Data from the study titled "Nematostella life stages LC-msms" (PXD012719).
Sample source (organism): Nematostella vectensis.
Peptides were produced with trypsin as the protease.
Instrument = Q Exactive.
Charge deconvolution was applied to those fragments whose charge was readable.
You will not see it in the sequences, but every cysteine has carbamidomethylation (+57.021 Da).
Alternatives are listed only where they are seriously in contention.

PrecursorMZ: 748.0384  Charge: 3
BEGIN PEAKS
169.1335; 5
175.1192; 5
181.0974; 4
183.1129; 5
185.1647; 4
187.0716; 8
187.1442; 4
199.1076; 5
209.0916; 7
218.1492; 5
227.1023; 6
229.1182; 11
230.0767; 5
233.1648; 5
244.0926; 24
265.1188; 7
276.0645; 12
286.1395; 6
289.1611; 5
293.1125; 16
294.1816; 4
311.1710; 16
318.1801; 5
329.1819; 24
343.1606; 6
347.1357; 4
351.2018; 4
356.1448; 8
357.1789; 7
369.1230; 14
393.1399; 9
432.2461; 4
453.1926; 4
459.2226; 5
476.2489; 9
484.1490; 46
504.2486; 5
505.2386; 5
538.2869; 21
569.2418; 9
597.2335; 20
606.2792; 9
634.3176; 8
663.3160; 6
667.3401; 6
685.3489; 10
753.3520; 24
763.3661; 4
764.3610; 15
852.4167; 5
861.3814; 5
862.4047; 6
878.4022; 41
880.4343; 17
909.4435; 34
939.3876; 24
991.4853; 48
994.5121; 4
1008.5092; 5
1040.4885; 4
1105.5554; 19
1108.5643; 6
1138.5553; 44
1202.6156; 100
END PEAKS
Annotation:
ion	m/z
y(1)	175.1192
y(2)	289.1611
y(4)	505.2386
y(5)	606.2792
y(6)	753.3520
y(7)	852.4167
y(8)	909.4435
y(9)	1008.5092
y(10)	1105.5554
y(11)	1202.6156
b(6)	685.3489
b(9)	1040.4885
y(9)-NH3	991.4853
b(6)-H2O	667.3401
a(2)	185.1647
internal PPV	294.1816
internal PPVG	351.2018
internal EPE	356.1448
Peptide: IVQNTEPEEPPVGVFTSENR, confident
Formula: C97H152N26O35
Precursor mass error: +0.9 ppm
Matched intensity: 36%
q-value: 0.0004
Measured neutral mass: 2241.093 Da